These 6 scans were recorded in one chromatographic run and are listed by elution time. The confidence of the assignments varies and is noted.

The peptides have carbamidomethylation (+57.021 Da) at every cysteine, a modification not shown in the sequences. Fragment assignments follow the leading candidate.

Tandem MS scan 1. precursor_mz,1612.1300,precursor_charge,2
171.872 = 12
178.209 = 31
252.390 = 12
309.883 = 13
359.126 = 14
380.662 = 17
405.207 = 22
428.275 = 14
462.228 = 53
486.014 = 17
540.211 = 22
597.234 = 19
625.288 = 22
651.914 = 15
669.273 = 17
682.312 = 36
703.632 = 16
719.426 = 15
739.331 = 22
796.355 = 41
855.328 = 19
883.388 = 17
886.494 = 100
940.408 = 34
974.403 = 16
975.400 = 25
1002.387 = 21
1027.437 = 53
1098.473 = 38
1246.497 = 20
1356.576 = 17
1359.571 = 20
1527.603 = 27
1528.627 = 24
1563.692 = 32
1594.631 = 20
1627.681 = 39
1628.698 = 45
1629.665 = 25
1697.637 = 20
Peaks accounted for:
y5	405.207
y6	462.228
y7	625.288
y8	682.312
y9	739.331
y10	796.355
y11	883.388
y12	940.408
y13	1027.437
y14	1098.473
y19	1527.603
b7	540.211
b8	597.234
b12	855.328
b13	1002.387
a13	974.403
First choice: GGSGGSHGGGSGFGGESGGSYGGGEEASGSGGGYGGGSGK
Confidence: good, 90%
Elemental formula: C127H183N43O57; Bonds covered: 15 of 39; From protein: Keratin, type I cytoskeletal 9 (KRT9, P35527); Neutral mass: 3222.245 Da; Residues whose order the peaks leave open: G1-H7, G9-G12, G14-Y21, G22-E26, G36-K40

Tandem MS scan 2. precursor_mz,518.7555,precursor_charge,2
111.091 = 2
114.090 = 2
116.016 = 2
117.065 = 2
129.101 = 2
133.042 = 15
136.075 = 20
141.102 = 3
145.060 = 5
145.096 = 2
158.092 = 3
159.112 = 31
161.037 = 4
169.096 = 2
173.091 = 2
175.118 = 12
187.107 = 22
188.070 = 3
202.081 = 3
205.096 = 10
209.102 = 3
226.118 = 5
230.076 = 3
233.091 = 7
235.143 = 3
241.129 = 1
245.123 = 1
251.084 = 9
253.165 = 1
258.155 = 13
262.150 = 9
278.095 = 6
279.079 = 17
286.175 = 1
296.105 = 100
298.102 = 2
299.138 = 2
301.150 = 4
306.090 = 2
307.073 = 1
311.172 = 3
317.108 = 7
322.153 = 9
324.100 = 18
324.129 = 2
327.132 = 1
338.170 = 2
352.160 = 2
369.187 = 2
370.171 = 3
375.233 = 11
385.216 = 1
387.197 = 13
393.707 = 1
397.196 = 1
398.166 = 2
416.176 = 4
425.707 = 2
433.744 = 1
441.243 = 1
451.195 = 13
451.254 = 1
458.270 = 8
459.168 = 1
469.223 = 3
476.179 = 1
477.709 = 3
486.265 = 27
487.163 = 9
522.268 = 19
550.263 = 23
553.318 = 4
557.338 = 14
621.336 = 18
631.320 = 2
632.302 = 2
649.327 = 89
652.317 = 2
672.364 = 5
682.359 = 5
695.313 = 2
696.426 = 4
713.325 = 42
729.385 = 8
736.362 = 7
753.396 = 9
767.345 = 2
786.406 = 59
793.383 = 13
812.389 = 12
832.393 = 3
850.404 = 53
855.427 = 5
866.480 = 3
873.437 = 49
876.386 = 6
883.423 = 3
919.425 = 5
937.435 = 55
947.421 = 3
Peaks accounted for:
y1	175.118
y2	262.150
y3	375.233
y4	522.268
y5	621.336
y5^2+	311.172
y6	736.362
y7	793.383
y7^2+	397.196
y8	850.404
y8^2+	425.707
y9	937.435
y9^2+	469.223
b2	187.107
b4	301.150
b5	416.176
y1-17	158.092
y2-17	245.123
y4-64	458.270
y5-64	557.338
y6-64	672.364
y7-64	729.385
y8-64	786.406
y8-18	832.393
y8-64^2+	393.707
y9-64	873.437
y9-18	919.425
b2-18	169.096
b3-18	226.118
b5-18	398.166
a2	159.112
int. SGG	202.081
int. GGD	230.076
int. SGGD	317.108
First choice: VSGGDVM(+15.99)LSR
Confidence: firm, 99%
Elemental formula: C41H73N13O16S; Bonds covered: 9 of 9; From protein: Chaperone protein ClpB (clpB, A5FED1); Neutral mass: 1035.496 Da; Residues whose order the peaks leave open: none

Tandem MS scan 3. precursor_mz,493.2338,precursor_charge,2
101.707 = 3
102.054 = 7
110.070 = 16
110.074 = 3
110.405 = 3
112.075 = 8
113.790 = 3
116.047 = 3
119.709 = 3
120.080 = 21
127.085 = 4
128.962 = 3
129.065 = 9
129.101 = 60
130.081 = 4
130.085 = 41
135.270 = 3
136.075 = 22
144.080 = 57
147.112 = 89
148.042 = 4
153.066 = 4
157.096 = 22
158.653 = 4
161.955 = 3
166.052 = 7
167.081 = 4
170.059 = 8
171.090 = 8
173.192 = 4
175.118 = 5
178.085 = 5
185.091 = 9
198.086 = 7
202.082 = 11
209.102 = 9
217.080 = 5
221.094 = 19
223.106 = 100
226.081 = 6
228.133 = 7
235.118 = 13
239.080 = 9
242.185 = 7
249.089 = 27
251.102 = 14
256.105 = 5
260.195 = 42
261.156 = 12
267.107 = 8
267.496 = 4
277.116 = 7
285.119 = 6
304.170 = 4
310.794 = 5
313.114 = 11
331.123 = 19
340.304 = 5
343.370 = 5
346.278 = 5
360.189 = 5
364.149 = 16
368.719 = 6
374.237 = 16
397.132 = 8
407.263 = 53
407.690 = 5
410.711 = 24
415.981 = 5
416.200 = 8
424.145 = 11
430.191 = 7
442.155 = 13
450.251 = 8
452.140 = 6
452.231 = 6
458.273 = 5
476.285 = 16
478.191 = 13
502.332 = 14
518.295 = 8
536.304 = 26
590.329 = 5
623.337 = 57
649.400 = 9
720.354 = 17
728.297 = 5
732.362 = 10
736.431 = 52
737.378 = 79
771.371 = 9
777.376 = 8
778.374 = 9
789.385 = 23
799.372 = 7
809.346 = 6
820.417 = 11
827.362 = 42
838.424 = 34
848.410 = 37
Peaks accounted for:
y1	147.112
y2	260.195
y3	407.263
y4	536.304
y5	623.337
y6	737.378
y7	838.424
b2	249.089
y1-18	129.101
y1-17	130.085
y2-18	242.185
y4-18	518.295
y6-17	720.354
y6-18^2+	360.189
y7-18	820.417
y7-18^2+	410.711
b2-64	185.091
a2	221.094
int. NSE-18	313.114
int. NSE	331.123
int. SEF	364.149
int. NSEF	478.191
Imm-E	102.054
Imm-F	120.080
First choice: M(+15.99)TNSEFLK
Confidence: firm, 99%
Elemental formula: C42H68N10O15S; Bonds covered: 7 of 7; From protein: tRNA (guanine-N(7)-)-methyltransferase (trmB, A5FKA8); Neutral mass: 984.453 Da; Residues whose order the peaks leave open: none
Probably mixed in: SYSFKLNK [z=2] - b2 251.102, y2 261.156, y3 374.237, y4 502.332, y5 649.400, y6 736.431

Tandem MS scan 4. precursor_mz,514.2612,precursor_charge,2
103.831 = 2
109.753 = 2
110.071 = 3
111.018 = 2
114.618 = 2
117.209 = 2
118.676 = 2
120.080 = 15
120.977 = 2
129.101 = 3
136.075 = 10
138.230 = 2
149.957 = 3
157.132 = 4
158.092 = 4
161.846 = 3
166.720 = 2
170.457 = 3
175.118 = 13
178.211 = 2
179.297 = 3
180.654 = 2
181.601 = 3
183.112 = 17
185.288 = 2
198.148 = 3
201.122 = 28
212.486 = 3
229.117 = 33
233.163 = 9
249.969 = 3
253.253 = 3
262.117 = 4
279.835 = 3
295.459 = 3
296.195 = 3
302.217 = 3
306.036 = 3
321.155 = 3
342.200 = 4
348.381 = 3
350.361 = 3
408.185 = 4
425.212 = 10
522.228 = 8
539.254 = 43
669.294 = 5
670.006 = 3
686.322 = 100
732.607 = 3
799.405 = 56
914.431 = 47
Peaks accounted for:
y1	175.118
y3	425.212
y4	539.254
y5	686.322
y6	799.405
y7	914.431
b2	229.117
b3	342.200
y1-17	158.092
y2-17	321.155
y3-17	408.185
y4-17	522.228
y5-17	669.294
a2	201.122
int. FN	262.117
Imm-F	120.080
Imm-Y	136.075
First choice: LDIFNSYR
Confidence: firm, 99%
Elemental formula: C47H70N12O14; Bonds covered: 6 of 7; From protein: ATP-binding protein (Fjoh_3012, A5FFI7); Neutral mass: 1026.508 Da; Residues whose order the peaks leave open: S6-Y7

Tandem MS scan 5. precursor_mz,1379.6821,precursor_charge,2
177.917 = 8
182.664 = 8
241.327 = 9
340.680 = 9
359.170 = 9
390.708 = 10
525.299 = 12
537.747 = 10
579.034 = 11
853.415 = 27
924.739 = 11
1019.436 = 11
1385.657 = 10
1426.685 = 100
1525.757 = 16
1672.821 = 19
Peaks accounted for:
y7	853.415
y12	1426.685
y13	1525.757
y14	1672.821
First choice: LLADEGM(+15.99)NILFVPFLTDTQNAYTR
Confidence: tentative, 60%
Neutral mass: 2757.350 Da

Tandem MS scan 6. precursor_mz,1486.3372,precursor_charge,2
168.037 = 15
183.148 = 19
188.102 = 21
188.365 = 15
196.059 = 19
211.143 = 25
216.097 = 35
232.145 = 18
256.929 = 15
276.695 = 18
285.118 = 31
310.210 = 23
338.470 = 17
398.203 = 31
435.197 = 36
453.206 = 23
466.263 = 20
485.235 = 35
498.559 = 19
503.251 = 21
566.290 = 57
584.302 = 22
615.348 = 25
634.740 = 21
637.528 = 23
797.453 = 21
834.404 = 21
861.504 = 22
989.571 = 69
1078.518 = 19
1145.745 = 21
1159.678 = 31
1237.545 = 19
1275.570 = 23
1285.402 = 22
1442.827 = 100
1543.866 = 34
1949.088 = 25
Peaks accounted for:
y10	989.571
y12	1159.678
y15	1442.827
y16	1543.866
b2	216.097
b3-18	285.118
b4-18	398.203
b5-18	485.235
b6-18	584.302
a2	188.102
int. LP-28	183.148
int. LP	211.143
int. VLP	310.210
int. PIVGTF	615.348
First choice: NTSLSVLPIVGTFVTPSVAVGAGFGLINIK
Confidence: tentative, 60%
Neutral mass: 2970.660 Da

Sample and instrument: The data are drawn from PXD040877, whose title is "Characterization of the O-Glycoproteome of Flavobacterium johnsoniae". organism=Flavobacterium johnsoniae UW101. Proteolysis was carried out with trypsin. Which instrument? Orbitrap Fusion Lumos.